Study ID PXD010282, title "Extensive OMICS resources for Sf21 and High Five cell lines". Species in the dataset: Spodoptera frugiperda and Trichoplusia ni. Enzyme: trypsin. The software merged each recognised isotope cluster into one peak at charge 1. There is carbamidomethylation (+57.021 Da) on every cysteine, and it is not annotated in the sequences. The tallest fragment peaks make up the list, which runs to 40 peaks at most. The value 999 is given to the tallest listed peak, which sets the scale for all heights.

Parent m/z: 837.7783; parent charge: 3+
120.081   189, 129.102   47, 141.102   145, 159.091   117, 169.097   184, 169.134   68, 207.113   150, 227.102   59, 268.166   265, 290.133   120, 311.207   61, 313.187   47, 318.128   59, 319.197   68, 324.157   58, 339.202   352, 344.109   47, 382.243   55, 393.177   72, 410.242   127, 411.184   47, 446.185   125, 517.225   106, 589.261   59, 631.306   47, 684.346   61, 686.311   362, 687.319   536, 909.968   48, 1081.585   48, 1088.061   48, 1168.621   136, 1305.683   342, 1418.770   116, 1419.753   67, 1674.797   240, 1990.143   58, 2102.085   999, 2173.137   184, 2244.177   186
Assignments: y3 +TAK (319.197) | y10 (1081.585) | y11 +S (1168.621) | y12 +H (1305.683) | y13 +I (1418.770) | y17^2+ (909.968) | y20 +PSV (2102.085) | y21 +A (2173.137) | y22 +A (2244.177) | b2 +AP (169.097) | b3 +V (268.166) | b4 +A (339.202) | b5 +A (410.242) | y1-H2O (129.102) | b22-H2O^2+ (1088.061) | a2 (141.102) | a4 (311.207) | a5 (382.243)
Candidate: APVAAPSVDDAVIHSGQLVEHVTAK
Match probability: 0.90
Other possibilities: none in contention
Calculated monoisotopic mass: 2510.3129 Da
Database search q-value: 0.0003